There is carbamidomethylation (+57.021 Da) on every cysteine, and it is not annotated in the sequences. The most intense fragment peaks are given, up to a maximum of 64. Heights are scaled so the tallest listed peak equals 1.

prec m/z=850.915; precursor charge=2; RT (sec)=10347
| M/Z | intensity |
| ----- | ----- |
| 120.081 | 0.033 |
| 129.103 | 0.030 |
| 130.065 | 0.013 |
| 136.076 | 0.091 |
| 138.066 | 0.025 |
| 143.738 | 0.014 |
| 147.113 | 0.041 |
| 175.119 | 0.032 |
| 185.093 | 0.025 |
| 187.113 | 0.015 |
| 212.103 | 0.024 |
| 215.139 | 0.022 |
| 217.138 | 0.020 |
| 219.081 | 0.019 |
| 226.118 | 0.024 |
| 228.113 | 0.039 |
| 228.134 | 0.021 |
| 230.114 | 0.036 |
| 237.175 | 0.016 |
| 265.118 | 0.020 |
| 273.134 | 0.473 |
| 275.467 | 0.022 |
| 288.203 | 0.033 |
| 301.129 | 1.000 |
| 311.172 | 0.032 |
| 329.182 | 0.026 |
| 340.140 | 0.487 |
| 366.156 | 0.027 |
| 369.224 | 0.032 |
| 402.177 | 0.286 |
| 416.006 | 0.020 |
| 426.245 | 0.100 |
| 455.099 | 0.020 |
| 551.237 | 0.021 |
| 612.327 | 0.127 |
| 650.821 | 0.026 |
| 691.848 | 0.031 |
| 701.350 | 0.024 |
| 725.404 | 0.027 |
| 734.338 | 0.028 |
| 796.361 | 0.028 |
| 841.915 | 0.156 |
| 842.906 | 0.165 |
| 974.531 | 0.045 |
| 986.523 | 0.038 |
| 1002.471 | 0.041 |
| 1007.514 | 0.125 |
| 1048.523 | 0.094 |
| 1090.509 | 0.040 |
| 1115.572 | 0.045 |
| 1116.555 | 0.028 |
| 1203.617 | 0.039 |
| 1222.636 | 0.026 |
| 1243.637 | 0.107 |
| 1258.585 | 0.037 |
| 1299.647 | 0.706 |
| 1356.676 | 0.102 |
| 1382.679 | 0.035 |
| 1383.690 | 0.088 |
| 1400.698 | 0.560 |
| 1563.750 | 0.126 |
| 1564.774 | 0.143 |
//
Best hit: HYTPSENFIWGPPR
P(correct): 0.99
Monoisotopic mass: 1699.8107 Da
Protein match: Opioid growth factor receptor-like protein 1 (OGFRL1, Q5TC84)
Position in protein: 303-316
Species: Homo sapiens
Stretches of unproven order: P4-S5, N7-F8
Assignments: 120.08 = immonium F, 136.08 = immonium Y, 175.12 = y_1, 185.09 = PS internal, 265.12 = YT internal, 273.13 = a_2, 301.13 = b_2, 369.22 = y_3, 402.18 = b_3, 426.25 = y_4, 612.33 = y_5, 691.85 = y_12-H2O 2+, 725.40 = y_6, 841.92 = p-H2O 2+, 986.52 = y_8, 1115.57 = y_9, 1299.65 = y_11, 1382.68 = y_12-H2O, 1400.70 = y_12, 1563.75 = y_13

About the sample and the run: The sample was sourced from Homo sapiens. Sample details: material: peripheral blood mononuclear cell nuclear extract; treatment: none (nuclear proteome); extract: nuclear extract, FASP digest; method: label-free, SAX fractionation; fraction: SAX pH 8. The peptides result from digestion with trypsin. The peptide ions were fragmented by HCD.